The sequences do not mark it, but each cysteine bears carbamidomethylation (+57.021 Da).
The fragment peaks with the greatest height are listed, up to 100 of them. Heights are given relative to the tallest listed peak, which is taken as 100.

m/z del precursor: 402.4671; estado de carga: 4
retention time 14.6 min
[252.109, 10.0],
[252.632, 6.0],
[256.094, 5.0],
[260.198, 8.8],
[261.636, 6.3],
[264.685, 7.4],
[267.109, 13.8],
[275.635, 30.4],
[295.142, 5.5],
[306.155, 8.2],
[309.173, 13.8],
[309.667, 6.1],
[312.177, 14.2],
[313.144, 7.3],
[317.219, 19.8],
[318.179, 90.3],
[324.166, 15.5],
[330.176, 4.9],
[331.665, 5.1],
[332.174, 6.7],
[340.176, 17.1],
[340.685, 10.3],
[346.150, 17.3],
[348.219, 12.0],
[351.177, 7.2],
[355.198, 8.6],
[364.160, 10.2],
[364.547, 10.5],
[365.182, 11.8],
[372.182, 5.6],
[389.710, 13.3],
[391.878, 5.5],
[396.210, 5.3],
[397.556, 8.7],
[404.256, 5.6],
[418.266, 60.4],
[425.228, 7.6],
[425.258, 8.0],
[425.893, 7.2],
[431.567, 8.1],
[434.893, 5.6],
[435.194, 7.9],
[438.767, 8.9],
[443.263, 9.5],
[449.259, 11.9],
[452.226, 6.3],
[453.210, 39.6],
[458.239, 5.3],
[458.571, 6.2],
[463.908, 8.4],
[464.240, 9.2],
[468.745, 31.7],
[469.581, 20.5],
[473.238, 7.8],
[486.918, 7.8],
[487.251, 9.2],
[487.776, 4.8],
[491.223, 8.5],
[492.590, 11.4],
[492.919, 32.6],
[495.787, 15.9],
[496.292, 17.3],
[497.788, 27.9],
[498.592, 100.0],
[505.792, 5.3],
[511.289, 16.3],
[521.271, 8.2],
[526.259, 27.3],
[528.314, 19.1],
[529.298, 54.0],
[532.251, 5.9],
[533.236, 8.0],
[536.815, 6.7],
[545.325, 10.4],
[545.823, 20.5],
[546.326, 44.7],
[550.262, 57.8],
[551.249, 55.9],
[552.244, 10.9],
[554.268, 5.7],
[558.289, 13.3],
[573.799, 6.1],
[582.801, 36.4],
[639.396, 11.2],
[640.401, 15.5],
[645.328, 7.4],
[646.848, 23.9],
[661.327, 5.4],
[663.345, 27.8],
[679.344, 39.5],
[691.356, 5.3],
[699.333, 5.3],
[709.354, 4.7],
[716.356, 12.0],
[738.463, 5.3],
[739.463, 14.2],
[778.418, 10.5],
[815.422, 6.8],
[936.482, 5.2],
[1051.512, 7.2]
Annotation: 330.176 is SNK internal, 331.665 is y6-NH3++, 340.176 is y6++, 351.177 is y10+++, 365.182 is y3+, 389.710 is y7++, 425.228 is y8++, 431.567 is y12+++, 443.263 is b4+, 458.571 is b13+++, 468.745 is y9++, 469.581 is y13+++, 498.592 is y14+++, 526.259 is y10++, 533.236 is y5-H2O+, 551.249 is y5+, 573.799 is y11-H2O++, 582.801 is y11++, 646.848 is y12++, 661.327 is y6-H2O+, 679.344 is y6+, 778.418 is y7+, 936.482 is y9+, 1051.512 is y10+
Peptide candidates:
* LSNKIDSAVKGEMSK, probability 99%
Modifications: none
Molecular formula: C67H119N19O24S
Calculated monoisotopic mass: 1605.8396 Da
Precursor error: -0.2 ppm
Bond coverage: 12 of 14
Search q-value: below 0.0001
Residues the ladder does not order: G11-E12, S14-K15

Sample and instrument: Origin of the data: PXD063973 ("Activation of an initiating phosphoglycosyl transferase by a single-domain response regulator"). This one is from Myxococcus xanthus DK 1622. Recorded for this sample: strain: DK1622 background; material: cells. Proteins were digested with trypsin. MS/MS on Orbitrap Exploris 480, fragmentation by HCD.